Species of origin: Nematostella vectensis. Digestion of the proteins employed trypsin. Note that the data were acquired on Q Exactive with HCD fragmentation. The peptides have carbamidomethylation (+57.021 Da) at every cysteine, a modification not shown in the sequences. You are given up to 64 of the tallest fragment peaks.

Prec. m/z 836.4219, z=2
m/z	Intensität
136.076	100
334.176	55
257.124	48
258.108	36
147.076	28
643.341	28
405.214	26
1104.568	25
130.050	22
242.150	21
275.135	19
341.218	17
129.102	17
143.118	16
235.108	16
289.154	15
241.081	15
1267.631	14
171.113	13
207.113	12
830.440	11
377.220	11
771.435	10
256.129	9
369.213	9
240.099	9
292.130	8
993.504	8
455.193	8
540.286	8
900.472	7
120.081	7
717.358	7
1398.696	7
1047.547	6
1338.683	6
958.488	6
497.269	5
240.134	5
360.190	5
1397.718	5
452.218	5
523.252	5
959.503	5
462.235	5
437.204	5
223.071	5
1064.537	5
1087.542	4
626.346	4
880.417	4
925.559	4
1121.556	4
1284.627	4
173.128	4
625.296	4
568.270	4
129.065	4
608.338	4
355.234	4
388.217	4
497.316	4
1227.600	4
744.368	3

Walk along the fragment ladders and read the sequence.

For the precursor at m/z 836.4219 in charge state 2+, the neutral mass is 1670.829 Da.

The y-ion series, read from the C-terminus, with a start of 19.018 (water plus a proton):
y1 147.076: +128.058 = Q
y2 275.135: +128.059 = Q
y3 388.217: +113.082 = L/I
y? 643.341: +255.124 = a stretch of undetermined residues
y? 771.435: +128.094 = K
y? 900.472: +129.037 = E
y? 1047.547: +147.075 = F
y? 1104.568: +57.021 = G
y? 1267.631: +163.063 = Y
Whole peptide (MH+) minus the last y ion: 404.21 = a stretch of undetermined residues

Take a proton (1.007) as the start and read the b series from the N-terminus:
b2 171.113: +170.106 = tentatively A + V, or G + L/I, order unknown
b3 334.176: +163.063 = Y
b4 405.214: +71.038 = A
b5 568.270: +163.056 = Y
b6 625.296: +57.026 = G
b? 1284.627: +659.331 = a stretch of undetermined residues
b? 1397.718: +113.091 = L/I
From the last b ion to the whole peptide (MH+, less water): 256.11 = tentatively Q + Q

What the steps support is (170.106 Da)YAYGFEK(255.124 Da)LQQ; they leave the rest open. Read L as L or I.

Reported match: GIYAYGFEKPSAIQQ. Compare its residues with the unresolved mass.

170.106 Da is GI, whose residues add up to 170.106.
255.124 Da is PSA, whose residues add up to 255.122.
Peptide mass: 1670.830 Da (calculated).

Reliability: 0.99
Assignments:
| m/z | ion |
|---|---|
| 147.076 | y1 |
| 275.135 | y2 |
| 388.217 | y3 |
| 643.341 | y6 |
| 771.435 | y7 |
| 900.472 | y8 |
| 1047.547 | y9 |
| 1104.568 | y10 |
| 1267.631 | y11 |
| 171.113 | b2 |
| 334.176 | b3 |
| 405.214 | b4 |
| 568.270 | b5 |
| 625.296 | b6 |
| 1284.627 | b12 |
| 1397.718 | b13 |
| 129.065 | y1-H2O |
| 130.050 | y1-NH3 |
| 257.124 | y2-H2O |
| 258.108 | y2-NH3 |
| 377.220 | y7-H2O++ |
| 1087.542 | y10-NH3 |
| 143.118 | a2 |
| 207.113 | int(YA-CO) |
| 235.108 | int(YA) |
| 242.150 | int(IQ) |
| 256.129 | int(PSA) |
| 292.130 | int(AYG) |
| 369.213 | int(PSAI) |
| 455.193 | int(YAYG) |
| 462.235 | int(GFEK) |
| 497.269 | int(PSAIQ) |
| 120.081 | imm(F) |
| 136.076 | imm(Y) |